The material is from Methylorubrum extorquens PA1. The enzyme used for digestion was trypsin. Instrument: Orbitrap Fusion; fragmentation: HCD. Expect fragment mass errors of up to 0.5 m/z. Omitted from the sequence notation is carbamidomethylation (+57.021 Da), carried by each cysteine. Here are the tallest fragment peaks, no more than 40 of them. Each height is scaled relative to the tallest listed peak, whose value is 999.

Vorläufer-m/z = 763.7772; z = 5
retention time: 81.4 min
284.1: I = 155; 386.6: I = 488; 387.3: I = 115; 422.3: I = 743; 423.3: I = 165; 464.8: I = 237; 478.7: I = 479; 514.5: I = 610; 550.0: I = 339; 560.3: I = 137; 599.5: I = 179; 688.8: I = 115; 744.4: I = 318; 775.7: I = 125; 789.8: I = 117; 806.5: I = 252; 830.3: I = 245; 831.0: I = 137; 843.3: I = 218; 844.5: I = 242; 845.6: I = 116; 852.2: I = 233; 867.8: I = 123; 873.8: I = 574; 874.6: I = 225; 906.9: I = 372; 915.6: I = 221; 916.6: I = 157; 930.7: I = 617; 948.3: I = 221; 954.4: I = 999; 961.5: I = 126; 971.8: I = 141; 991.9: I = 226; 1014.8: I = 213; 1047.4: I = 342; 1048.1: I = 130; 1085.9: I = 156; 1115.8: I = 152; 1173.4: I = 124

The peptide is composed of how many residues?
37 residues long.

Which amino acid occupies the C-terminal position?
Arginine, written R.

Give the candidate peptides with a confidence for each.
DGHLHPDAIAAVMAADHGDAFGVLGPHQVAPGTWEVR, probability 99%

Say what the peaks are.
y7 at 844.5; y8 at 915.6; y9 at 1014.8; y16++ at 852.2; y20++ at 1047.4; y21++ at 1115.8; y21+++ at 744.4; y22++ at 1173.4; y23+++ at 806.5; y25+++ at 873.8; y26+++ at 906.9; y29+++ at 991.9; b5 at 560.3; b7++ at 386.6; b8 at 843.3; b8++ at 422.3; b9++ at 478.7; b10++ at 514.5; b11++ at 550.0; b12++ at 599.5; b19++ at 948.3; b22++ or y32+++ at 1085.9; y7 M+1 at 845.6; y8 M+1 at 916.6

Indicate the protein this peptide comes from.
1,4-alpha-glucan branching enzyme GlgB (glgB, A0A1S1PA53), residues 56 to 92.

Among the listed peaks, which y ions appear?
y7, y8, y9, y16, y20, y21, y22, y23, y25, y26 and y29.